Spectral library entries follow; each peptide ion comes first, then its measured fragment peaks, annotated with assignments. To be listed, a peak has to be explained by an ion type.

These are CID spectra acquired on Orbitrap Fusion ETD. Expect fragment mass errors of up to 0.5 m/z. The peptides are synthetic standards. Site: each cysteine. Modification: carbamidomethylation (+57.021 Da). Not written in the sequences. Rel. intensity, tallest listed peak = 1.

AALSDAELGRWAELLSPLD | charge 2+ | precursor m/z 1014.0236
344.1[0.24] "y3"
431.2[0.64] "y4"
432.2[0.10] "y4 isotope"
544.4[0.08] "y5"
657.5[0.12] "y6"
742.4[0.08] "b14²⁺"
786.5[0.12] "y7"
799.2[0.12] "b15²⁺"
842.6[0.18] "b16²⁺"
857.5[0.05] "y8"
947.7[0.11] "b18²⁺"
978.5[0.05] "y18²⁺"
984.6[0.11] "b10"
1005.2[0.16] "p-H2O²⁺"
1170.5[0.06] "b11"
1171.5[0.05] "b11 isotope"
1239.7[0.05] "y11-NH3"
1241.6[0.15] "b12"
1242.6[0.10] "b12 isotope"
1256.8[0.05] "y11"
1370.7[0.18] "b13"
1371.7[0.15] "b13 isotope"
1483.8[0.23] "b14"
1484.7[0.15] "b14 isotope"
1596.8[1.00] "b15"
1597.8[0.95] "b15 isotope"
1665.8[0.04] "b16-H2O"
1683.9[0.44] "b16"
1684.9[0.45] "y15"
1685.9[0.10] "y15 isotope"
Confidence: almost certain